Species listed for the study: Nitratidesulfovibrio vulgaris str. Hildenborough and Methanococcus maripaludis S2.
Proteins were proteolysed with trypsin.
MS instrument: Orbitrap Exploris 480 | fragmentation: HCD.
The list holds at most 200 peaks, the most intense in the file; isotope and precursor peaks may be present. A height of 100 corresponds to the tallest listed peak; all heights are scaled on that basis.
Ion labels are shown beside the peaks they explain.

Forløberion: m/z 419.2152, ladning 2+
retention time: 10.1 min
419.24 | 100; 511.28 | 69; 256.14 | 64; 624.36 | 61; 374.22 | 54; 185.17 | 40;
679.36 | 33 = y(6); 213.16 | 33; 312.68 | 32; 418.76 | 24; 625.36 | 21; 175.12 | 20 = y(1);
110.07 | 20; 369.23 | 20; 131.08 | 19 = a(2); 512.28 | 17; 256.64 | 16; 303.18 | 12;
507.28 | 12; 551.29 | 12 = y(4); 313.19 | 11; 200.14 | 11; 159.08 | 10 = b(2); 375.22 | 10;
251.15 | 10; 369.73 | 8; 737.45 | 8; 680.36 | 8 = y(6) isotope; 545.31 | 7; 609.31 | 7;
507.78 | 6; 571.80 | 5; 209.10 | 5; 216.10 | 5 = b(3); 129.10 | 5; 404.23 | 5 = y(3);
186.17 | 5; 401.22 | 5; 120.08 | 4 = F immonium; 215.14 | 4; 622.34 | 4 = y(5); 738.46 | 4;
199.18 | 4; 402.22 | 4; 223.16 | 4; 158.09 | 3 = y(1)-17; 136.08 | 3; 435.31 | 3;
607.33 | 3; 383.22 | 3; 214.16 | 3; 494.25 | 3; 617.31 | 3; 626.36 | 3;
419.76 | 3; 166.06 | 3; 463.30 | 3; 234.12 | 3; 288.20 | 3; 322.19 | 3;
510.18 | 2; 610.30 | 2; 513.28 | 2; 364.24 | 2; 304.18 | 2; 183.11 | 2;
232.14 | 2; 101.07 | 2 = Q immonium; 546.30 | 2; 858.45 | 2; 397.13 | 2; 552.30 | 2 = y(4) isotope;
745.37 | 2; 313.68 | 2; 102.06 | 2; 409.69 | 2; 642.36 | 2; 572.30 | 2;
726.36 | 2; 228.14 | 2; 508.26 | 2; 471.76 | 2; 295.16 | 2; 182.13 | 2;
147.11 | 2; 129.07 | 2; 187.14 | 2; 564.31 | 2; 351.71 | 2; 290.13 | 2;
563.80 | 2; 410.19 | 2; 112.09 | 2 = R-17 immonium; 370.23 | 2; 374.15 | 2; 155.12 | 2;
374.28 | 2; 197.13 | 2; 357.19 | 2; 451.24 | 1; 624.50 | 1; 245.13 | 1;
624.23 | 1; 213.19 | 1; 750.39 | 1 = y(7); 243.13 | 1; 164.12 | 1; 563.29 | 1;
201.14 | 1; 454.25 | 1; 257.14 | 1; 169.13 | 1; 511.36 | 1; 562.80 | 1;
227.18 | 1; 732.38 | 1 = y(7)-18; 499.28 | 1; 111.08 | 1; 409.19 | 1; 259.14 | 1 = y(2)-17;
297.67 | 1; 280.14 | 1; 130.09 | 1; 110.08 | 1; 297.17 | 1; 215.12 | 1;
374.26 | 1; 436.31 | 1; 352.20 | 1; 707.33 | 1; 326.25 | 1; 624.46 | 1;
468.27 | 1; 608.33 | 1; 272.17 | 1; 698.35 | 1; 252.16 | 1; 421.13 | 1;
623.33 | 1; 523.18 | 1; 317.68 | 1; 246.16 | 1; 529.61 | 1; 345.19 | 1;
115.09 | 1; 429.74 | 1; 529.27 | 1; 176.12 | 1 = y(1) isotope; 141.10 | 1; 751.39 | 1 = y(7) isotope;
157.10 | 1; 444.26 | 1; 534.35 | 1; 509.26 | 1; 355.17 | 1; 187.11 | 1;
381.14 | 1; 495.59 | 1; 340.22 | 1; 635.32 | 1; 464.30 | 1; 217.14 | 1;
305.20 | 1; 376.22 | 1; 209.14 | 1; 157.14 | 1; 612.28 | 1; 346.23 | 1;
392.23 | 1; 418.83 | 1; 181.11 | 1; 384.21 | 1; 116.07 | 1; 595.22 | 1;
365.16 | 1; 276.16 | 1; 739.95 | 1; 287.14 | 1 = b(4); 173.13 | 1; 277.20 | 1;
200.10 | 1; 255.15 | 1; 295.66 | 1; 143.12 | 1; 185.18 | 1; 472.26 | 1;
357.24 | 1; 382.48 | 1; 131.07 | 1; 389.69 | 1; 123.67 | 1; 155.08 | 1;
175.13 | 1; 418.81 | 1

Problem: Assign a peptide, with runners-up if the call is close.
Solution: SAGAFQTR
Est. probability: 99%
Probable co-eluting peptide: VLLHAAGR (2+), giving b(2) 213.16, y(2) 232.14, y(3) 303.18, b(3) 326.25, y(4) 374.22, b(4) 463.30, y(5) 511.28, y(6) 624.36, y(7) 737.45